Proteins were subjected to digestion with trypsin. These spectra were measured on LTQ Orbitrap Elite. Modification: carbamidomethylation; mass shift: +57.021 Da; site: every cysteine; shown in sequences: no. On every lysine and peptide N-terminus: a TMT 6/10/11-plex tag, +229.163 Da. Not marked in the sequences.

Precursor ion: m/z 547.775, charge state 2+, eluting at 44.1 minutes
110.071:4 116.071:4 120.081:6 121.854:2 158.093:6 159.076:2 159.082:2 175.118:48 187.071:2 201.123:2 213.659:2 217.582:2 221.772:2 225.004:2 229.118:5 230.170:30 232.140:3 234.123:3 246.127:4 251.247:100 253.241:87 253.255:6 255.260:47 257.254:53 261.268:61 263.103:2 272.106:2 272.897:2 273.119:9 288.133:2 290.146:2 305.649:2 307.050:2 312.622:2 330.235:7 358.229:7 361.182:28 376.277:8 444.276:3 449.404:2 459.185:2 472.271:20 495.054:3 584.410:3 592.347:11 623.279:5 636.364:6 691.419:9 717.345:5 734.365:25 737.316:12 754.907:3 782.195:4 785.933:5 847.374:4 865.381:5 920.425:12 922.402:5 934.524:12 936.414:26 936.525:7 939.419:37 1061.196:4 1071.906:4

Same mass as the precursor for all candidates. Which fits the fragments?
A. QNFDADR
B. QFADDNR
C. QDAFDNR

Candidate A: QNFDADR. Matched b and y fragment ions: 9 for A, 4 for B and 4 for C.

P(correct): 95%
What each peak is: 120.081 is imm F, 158.093 is y1-NH3, 175.118 is y1, 230.170 is tag ion, 273.119 is y2-NH3, 290.146 is y2, 330.235 is a1, 358.229 is b1, 361.182 is y3, 444.276 is a2, 459.185 is y4-NH3, 472.271 is b2, 623.279 is y5, 717.345 is b4-NH3, 734.365 is b4, 737.316 is y6, 920.425 is b6